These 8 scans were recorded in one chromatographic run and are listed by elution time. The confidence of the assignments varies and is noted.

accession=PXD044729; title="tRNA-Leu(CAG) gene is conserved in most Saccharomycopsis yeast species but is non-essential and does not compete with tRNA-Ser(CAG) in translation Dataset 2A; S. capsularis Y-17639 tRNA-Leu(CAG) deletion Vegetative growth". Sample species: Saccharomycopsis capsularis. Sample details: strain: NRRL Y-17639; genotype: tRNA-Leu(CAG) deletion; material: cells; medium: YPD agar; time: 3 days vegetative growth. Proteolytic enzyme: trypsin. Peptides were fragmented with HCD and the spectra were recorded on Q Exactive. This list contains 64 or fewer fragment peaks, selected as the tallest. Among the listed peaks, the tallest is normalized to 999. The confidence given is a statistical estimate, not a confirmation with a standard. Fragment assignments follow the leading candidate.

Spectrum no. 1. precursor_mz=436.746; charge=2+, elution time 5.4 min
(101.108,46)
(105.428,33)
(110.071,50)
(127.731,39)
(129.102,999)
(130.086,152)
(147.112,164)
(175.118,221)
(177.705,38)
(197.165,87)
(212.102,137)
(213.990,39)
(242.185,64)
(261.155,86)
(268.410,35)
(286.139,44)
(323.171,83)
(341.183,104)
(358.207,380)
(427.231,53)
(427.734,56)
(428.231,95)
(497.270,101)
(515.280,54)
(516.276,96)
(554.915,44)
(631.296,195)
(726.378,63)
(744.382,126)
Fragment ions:
147.112,y1 +K
261.155,y2 +N
358.207,y3 +P
516.276,y5 +GT
744.382,y7 +LD
242.185,b2 +KL
515.280,b5 +DGT
726.378,b7 +PN
129.102,y1-H2O
130.086,y1-NH3
341.183,y3-NH3
497.270,b5-H2O
101.108,a1
427.734,prec-H2O++
428.231,prec-NH3++
212.102,int PN
286.139,int LDG
Peptide: KLDGTPNK (near certain)

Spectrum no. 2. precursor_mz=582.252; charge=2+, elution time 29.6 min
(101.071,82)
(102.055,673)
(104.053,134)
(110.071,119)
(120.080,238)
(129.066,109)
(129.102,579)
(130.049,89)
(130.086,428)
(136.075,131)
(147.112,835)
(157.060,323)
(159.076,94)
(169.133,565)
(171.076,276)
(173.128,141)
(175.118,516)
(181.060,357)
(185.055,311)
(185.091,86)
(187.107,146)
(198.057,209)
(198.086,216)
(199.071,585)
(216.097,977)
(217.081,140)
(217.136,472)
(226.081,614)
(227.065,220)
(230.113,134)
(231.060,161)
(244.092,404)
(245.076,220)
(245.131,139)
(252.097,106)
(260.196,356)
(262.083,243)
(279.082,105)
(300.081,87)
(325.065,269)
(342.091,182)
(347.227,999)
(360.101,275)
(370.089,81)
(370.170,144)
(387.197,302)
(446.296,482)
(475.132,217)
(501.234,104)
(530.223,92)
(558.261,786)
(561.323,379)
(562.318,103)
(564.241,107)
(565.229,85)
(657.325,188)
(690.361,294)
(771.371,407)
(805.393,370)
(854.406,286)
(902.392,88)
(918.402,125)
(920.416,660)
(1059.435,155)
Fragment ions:
147.112,y1 +K
260.196,y2 +L
347.227,y3 +S
446.296,y4 +V
561.323,y5 +D
690.361,y6 +E
805.393,y7 +D
920.416,y8 +D
244.092,b2 +N[Deamidated]Q
129.102,y1-H2O
130.086,y1-NH3
226.081,b2-H2O
227.065,b2-NH3
342.091,b3-NH3
216.097,a2
360.101,int DDE
475.132,int DDED
101.071,Imm-Q
102.055,Imm-E
Peptide: N[Deamidated]QDDEDVSLK (very likely); or NQ[Deamidated]DDEDVSLK (long shot)

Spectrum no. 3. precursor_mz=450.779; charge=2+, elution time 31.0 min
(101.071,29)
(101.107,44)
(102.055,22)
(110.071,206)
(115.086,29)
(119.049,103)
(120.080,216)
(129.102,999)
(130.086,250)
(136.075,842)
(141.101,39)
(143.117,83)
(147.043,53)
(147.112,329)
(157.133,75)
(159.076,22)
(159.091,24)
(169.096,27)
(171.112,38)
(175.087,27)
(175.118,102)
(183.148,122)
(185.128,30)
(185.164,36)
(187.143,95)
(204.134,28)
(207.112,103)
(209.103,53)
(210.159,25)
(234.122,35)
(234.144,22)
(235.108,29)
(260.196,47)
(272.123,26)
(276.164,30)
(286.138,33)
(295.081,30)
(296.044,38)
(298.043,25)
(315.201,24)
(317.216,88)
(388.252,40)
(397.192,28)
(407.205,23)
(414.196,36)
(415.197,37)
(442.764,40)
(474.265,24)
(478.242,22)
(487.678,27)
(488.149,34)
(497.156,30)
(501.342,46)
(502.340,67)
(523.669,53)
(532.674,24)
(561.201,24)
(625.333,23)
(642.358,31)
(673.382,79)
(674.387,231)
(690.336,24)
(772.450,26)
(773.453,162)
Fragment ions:
147.112,y1 +K
260.196,y2 +I
317.216,y3 +G
388.252,y4 +A
501.342,y5 +L
673.382,y7 +GD
772.450,y8 +V
129.102,y1-H2O
130.086,y1-NH3
210.159,b2-H2O
101.107,a1
Peptide: KVGDLAGIK (near certain)

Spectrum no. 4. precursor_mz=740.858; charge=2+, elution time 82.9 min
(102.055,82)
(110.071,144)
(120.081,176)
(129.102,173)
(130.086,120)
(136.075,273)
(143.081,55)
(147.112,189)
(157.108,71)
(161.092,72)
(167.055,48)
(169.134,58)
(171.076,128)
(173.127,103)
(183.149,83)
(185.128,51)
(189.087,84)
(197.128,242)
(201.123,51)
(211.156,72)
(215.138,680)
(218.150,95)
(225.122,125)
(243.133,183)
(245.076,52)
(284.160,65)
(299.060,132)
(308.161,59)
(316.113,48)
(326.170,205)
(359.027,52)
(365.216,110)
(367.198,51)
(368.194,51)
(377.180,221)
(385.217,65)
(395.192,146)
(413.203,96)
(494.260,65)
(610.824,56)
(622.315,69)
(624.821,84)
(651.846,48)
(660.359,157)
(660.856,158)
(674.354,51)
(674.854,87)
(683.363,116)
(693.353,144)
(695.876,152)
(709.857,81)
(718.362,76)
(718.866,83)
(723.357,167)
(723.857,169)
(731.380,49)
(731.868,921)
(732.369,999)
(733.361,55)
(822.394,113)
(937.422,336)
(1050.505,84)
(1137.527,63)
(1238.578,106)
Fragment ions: none made
Peptide: unassigned

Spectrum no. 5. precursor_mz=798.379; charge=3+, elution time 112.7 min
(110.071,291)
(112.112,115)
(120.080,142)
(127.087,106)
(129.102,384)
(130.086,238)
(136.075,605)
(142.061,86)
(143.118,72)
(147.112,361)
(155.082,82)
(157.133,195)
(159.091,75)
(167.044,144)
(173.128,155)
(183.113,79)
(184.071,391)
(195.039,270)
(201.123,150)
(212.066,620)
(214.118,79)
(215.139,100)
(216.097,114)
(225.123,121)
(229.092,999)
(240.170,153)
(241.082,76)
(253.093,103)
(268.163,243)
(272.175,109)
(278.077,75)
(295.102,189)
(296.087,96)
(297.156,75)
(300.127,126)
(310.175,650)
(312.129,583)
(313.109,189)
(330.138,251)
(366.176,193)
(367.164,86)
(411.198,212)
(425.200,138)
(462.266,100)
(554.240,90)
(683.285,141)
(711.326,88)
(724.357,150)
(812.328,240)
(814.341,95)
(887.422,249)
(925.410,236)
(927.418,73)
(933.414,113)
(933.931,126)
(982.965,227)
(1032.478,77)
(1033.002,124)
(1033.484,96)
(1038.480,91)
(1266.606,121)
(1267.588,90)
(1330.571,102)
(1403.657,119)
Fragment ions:
147.112,y1 +K
310.175,y2 +Y
425.200,y3 +D
554.240,y4 +E
683.285,y5 +E
812.328,y6 +E
925.410,y7 +I
1038.480,y8 +L
1266.606,y10 +DL
1403.657,y11 +H
933.414,y15++
982.965,y16++ +V
1032.478,y17++ +V
129.102,y1-H2O
130.086,y1-NH3
1033.484,b18-H2O++
201.123,a2
300.127,int NNA
366.176,int HDL
110.071,Imm-H
136.075,Imm-Y
Peptide: N[Deamidated]LTVVNNAYHDLLIEEEDYK (toss-up); or NLTVVNNAYHDLLIEEEDYK via the M+1 peak (long shot); or NLTVVNN[Deamidated]AYHDLLIEEEDYK (long shot); or NLTVVN[Deamidated]NAYHDLLIEEEDYK (long shot)

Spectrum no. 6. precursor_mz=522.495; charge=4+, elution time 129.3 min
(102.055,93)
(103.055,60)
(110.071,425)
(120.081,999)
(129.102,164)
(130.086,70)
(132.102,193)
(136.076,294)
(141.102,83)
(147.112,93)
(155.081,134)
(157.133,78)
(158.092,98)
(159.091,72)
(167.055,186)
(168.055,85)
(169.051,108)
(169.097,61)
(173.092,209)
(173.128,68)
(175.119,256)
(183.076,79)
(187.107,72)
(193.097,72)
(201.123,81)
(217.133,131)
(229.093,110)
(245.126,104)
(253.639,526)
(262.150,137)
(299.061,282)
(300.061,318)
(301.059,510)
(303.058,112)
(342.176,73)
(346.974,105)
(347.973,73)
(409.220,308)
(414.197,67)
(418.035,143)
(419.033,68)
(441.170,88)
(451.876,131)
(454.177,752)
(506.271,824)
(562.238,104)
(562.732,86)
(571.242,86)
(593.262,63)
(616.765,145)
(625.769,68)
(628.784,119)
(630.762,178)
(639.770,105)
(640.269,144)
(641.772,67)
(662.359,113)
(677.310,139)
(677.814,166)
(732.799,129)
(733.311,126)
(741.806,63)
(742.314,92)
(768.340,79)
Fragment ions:
175.119,y1 +R
262.150,y2 +S
409.220,y3 +F
506.271,y4 +P
253.639,y4++
662.359,y6 +GV
639.770,b11++
158.092,y1-NH3
245.126,y2-NH3
183.076,b2-H2O
630.762,b11-H2O++
102.055,a1
173.092,a2
141.102,int AP-CO
169.097,int AP
173.128,int SI-CO
201.123,int SI
110.071,Imm-H
120.081,Imm-F
136.076,Imm-Y
640.269,b11++ isotope
Peptide: EAPASIYELEHFGVPFSR plus a potassium ion in place of a proton (+37.956 Da), site not determined (toss-up)

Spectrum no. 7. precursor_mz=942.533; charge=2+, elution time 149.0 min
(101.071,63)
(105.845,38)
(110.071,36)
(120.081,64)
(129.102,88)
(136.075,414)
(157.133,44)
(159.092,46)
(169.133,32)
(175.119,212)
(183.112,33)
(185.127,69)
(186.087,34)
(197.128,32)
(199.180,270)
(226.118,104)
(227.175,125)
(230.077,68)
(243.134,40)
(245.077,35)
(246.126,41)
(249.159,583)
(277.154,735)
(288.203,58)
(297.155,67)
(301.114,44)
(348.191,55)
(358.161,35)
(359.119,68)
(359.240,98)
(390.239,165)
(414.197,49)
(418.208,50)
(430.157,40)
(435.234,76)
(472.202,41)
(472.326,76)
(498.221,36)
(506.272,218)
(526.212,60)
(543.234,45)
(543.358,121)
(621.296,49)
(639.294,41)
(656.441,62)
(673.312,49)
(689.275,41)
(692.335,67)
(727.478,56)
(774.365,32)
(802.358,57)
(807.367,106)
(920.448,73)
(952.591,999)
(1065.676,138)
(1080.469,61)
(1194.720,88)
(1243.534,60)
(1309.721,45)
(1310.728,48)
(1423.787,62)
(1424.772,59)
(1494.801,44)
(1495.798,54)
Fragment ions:
175.119,y1 +R
288.203,y2 +I
359.240,y3 +A
472.326,y4 +L
543.358,y5 +A
656.441,y6 +L
727.478,y7 +A
952.591,y9 +PQ
1065.676,y10 +L
1194.720,y11 +E
1423.787,y13 +N[Deamidated]N
277.154,b2 +IY
390.239,b3 +L
673.312,b6-NH3
802.358,b7-NH3
249.159,a2
157.133,int LA-CO
185.127,int LA
226.118,int PQ
230.077,int N[Deamidated]N
243.134,int EL
297.155,int PQA
301.114,int AN[Deamidated]N
348.191,int YLA
359.119,int N[Deamidated]NE
414.197,int LAN[Deamidated]N
430.157,int AN[Deamidated]NE
472.202,int N[Deamidated]NEL
101.071,Imm-Q
136.075,Imm-Y
Peptide: IYLAN[Deamidated]NELPQALALAIR (likely); or IYLANN[Deamidated]ELPQALALAIR (long shot)

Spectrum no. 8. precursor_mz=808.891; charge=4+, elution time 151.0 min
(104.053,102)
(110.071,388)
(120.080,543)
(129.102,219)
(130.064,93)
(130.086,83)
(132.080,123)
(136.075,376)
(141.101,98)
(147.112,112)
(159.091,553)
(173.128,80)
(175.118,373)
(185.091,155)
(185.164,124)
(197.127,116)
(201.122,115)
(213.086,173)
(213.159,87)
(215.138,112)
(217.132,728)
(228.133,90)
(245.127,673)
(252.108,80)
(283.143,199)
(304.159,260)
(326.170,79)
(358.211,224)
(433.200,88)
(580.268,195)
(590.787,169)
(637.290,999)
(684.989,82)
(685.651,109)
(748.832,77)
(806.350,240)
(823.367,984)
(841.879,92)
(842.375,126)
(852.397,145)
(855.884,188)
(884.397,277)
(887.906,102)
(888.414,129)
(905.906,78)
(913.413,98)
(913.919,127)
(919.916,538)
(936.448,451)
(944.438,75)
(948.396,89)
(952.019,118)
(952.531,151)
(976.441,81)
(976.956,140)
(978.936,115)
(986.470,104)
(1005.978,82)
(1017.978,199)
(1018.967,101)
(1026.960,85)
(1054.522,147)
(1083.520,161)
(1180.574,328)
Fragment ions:
175.118,y1 +R
304.159,y2 +E
433.200,y3 +E
580.268,y4 +F
637.290,y5 +G
823.367,y6 +W
936.448,y7 +L
1083.520,y8 +F
1180.574,y9 +P
590.787,y9++
213.159,b2 +VL
806.350,y6-NH3
1017.978,b19-NH3++
185.164,a2
173.128,int SI-CO
197.127,int LT-H2O
201.122,int SI
215.138,int LT
217.132,int PF-CO
228.133,int VGA
245.127,int PF
358.211,int PFL
104.053,Imm-M
110.071,Imm-H
120.080,Imm-F
159.091,Imm-W
Peptide: VLN[Deamidated]HC[Carbamidomethyl]MSILSHAMDVGALTPFLWGFEER via the M+1 peak (toss-up); or VLNHC[Carbamidomethyl]MSILSHAMDVGALTPFLWGFEER via the M+2 peak (long shot)